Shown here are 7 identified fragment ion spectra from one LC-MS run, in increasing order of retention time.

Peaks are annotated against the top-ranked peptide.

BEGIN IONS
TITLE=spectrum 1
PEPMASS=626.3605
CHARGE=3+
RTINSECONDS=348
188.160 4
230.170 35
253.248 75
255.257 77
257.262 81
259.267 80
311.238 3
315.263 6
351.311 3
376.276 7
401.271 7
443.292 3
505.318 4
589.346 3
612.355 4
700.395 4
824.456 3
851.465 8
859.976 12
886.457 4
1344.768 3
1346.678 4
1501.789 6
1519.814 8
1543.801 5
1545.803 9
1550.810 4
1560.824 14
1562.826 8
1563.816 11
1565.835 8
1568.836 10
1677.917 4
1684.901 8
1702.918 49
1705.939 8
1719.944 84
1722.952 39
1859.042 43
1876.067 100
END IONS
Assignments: 376.276 y(1) +K(tmt), 505.318 y(2) +E, 589.346 y(6)++, 443.292 b(2) +(tmt)-GR, 700.395 b(4) +QE, 886.457 b(6) +GE, 1501.789 b(9) +K(tmt)EE, 230.170 tag ion
Leading candidate: (tmt)-GRQEGEK(tmt)EEK(tmt) (prob. 90%)
Chemical formula: C71[13C]12H140N19[15N]3O26
Calculated monoisotopic mass: 1876.0623 Da
Precursor error: -1.4 ppm
Share of listed intensity explained: 8%
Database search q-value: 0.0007

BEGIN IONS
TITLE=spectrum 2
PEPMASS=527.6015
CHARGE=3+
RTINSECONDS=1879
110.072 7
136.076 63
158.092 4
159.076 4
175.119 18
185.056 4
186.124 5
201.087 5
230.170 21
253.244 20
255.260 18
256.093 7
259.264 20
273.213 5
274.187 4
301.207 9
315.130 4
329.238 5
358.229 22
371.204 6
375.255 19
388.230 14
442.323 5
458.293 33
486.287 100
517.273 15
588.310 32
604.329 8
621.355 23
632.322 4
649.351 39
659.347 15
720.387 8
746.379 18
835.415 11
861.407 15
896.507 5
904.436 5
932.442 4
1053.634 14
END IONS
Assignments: 175.119 y(1) +R, 274.187 y(2) +V, 388.230 y(3) +N, 517.273 y(4) +E, 588.310 y(5) +A, 659.347 y(6) +A, 746.379 y(7) +S, 861.407 y(8) +D, 932.442 y(9) +A, 301.207 b(1) +(tmt)-A, 358.229 b(2) +G, 486.287 b(3) +Q, 649.351 b(4) +Y, 720.387 b(5) +A, 835.415 b(6) +D, 158.092 y(1)-NH3, 371.204 y(3)-NH3, 632.322 b(4)-NH3, 904.436 b(7)-H2O, 273.213 a(1), 458.293 a(3), 621.355 a(4), 159.076 int SA, 201.087 int AE, 315.130 int AEN, 136.076 immonium Y, 230.170 tag ion
Leading candidate: (tmt)-AGQYADSAAENVR (prob. 99%)
Chemical formula: C63[13C]4H106N19[15N]O24
Calculated monoisotopic mass: 1579.7793 Da
Precursor error: +2.1 ppm
Share of listed intensity explained: 79%
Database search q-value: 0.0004

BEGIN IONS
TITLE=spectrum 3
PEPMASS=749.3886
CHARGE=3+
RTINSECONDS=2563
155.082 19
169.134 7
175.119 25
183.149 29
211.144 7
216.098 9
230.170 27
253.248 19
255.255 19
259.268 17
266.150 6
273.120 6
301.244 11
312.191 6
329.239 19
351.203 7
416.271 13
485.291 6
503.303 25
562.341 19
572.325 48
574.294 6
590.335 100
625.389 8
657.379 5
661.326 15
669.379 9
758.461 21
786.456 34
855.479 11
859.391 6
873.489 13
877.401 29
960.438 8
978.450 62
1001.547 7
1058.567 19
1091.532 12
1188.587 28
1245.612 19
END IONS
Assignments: 175.119 y(1) +R, 574.294 y(5), 661.326 y(6) +S, 877.401 y(8) +ES, 978.450 y(9) +T, 1091.532 y(10) +I, 1188.587 y(11) +P, 1245.612 y(12) +G, 329.239 b(1) +(tmt)-V, 416.271 b(2) +S, 503.303 b(3) +S, 590.335 b(4) +S, 786.456 b(6) +PV, 873.489 b(7) +S, 1001.547 b(8) +Q, 1058.567 b(9) +G, 859.391 y(8)-H2O, 960.438 y(9)-H2O, 485.291 b(3)-H2O, 572.325 b(4)-H2O, 669.379 b(5)-H2O, 855.479 b(7)-H2O, 301.244 a(1), 562.341 a(4), 758.461 a(6), 155.082 int GP, 183.149 int PI-CO, 211.144 int PI, 216.098 int SQ, 273.120 int SQG, 312.191 int PIT, 230.170 tag ion
Leading candidate: (tmt)-VSSSPVSQGPITESSNGVER (prob. 99%)
Chemical formula: C90[13C]4H157N26[15N]O36
Calculated monoisotopic mass: 2245.1389 Da
Precursor error: +2.3 ppm
Share of listed intensity explained: 88%
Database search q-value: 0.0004

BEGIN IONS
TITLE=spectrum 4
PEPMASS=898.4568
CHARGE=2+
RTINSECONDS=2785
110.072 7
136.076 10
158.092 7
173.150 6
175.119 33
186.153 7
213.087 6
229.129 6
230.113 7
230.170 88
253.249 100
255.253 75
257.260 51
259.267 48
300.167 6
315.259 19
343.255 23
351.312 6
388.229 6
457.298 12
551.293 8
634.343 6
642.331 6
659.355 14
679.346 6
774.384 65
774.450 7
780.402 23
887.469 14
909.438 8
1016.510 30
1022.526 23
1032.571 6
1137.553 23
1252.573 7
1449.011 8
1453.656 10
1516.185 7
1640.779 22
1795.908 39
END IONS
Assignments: 175.119 y(1) +R, 388.229 y(4) +AAA, 551.293 y(5) +Y, 679.346 y(6) +Q, 780.402 y(7) +T, 909.438 y(8) +E, 1022.526 y(9) +I, 1137.553 y(10) +D, 1252.573 y(11) +D, 1453.656 y(13) +NS, 343.255 b(1) +(tmt)-L, 457.298 b(2) +N, 659.355 b(4) +SD, 774.384 b(5) +D, 887.469 b(6) +I, 1016.510 b(7) +E, 158.092 y(1)-NH3, 229.129 y(2)-NH3, 300.167 y(3)-NH3, 642.331 b(4)-NH3, 315.259 a(1), 1795.908 prec, 230.113 int TQ, 136.076 immonium Y, 230.170 tag ion
Leading candidate: (tmt)-LNSDDIETQYAAAR (prob. 99%)
Chemical formula: C73[13C]4H123N20[15N]O28
Calculated monoisotopic mass: 1794.8951 Da
Precursor error: +2.2 ppm
Share of listed intensity explained: 58%
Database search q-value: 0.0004

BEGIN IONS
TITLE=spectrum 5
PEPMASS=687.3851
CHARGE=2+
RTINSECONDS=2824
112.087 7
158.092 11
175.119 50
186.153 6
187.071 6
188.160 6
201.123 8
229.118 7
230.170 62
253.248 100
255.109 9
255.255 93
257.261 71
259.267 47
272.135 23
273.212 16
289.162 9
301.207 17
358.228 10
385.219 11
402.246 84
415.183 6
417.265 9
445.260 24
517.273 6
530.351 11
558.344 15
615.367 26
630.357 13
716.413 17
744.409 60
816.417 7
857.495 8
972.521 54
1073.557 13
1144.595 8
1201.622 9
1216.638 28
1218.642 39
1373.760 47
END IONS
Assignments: 175.119 y(1) +R, 289.162 y(2) +N, 402.246 y(3) +I, 517.273 y(4) +D, 630.357 y(5) +I, 816.417 y(7) +GE, 1073.557 y(10) +GSL, 301.207 b(1) +(tmt)-A, 358.228 b(2) +G, 445.260 b(3) +S, 558.344 b(4) +L, 615.367 b(5) +G, 744.409 b(6) +E, 857.495 b(7) +I, 972.521 b(8) +D, 158.092 y(1)-NH3, 272.135 y(2)-NH3, 385.219 y(3)-NH3, 273.212 a(1), 417.265 a(3), 530.351 a(4), 716.413 a(6), 1373.760 prec, 187.071 int GE, 201.123 int SL, 229.118 int ID, 415.183 int GEID, 112.087 immonium R-NH3, 230.170 tag ion
Leading candidate: (tmt)-AGSLGEIDINR (prob. 99%)
Chemical formula: C55[13C]4H101N16[15N]O20
Calculated monoisotopic mass: 1372.7513 Da
Precursor error: +3.1 ppm
Share of listed intensity explained: 61%
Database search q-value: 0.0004

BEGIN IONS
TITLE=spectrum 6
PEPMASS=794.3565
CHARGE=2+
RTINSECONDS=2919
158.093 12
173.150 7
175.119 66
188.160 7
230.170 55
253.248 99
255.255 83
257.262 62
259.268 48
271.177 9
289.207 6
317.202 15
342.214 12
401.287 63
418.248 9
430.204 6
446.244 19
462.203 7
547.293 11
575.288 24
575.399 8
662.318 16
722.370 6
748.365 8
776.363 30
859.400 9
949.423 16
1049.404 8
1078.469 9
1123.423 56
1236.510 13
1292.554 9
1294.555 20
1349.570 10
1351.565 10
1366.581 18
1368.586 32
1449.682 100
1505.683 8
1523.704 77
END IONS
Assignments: 175.119 y(1) +R, 401.287 y(3) +LL, 317.202 b(1) +[+229.1629]-S, 446.244 b(2) +E, 575.288 b(3) +E, 662.318 b(4) +S, 776.363 b(5) +N, 158.093 y(1)-NH3, 271.177 y(2)-NH3, 949.423 y(8)-CH4SO, 1078.469 y(9)-CH4SO, 859.400 b(6)-CH4SO, 1123.423 b(8)-CH4SO, 1236.510 b(9)-CH4SO, 289.207 a(1), 418.248 a(2), 547.293 a(3), 748.365 a(5), 230.170 tag ion
Leading candidate: [+229.1629]-SEESNM[+15.9949]C[+45.9877]DLLR (prob. 90%)

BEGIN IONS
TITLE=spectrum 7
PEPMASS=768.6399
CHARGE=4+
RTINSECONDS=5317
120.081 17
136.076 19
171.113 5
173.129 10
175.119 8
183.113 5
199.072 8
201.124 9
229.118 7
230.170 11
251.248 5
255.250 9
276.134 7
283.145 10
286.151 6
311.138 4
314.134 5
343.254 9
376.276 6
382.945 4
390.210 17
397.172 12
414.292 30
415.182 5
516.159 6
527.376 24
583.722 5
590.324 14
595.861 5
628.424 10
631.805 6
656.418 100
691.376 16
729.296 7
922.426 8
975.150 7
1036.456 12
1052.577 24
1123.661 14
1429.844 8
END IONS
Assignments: 175.119 y(1) +R, 390.210 y(3) +SQ, 590.324 y(5) +SI, 691.376 y(6) +T, 1036.456 y(9) +DDD, 343.254 b(1) +(tmt)-I, 414.292 b(2) +A, 527.376 b(3) +L, 656.418 b(4) +E, 286.151 y(2)-NH3, 1052.577 b(8)-H2O, 628.424 a(4), 173.129 int TV-CO, 183.113 int TV-H2O, 201.124 int TV, 229.118 int VE, 276.134 int FQ, 283.145 int YF-CO, 311.138 int YF, 314.134 int PTD, 415.182 int PTDT, 120.081 immonium F, 136.076 immonium Y, 230.170 tag ion
Leading candidate: (tmt)-IALEPTDTVEVYFQSLDDDTSISQR (prob. 90%)
Chemical formula: C131[13C]4H212N31[15N]O49
Calculated monoisotopic mass: 3070.5185 Da
Precursor error: +3.9 ppm
Share of listed intensity explained: 77%
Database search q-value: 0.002

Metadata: The specimen is from Lathyrus oleraceus subsp. oleraceus. The sample: material: seed protein isolate. The proteins had been digested by trypsin. Tandem mass spectra were obtained on Q Exactive.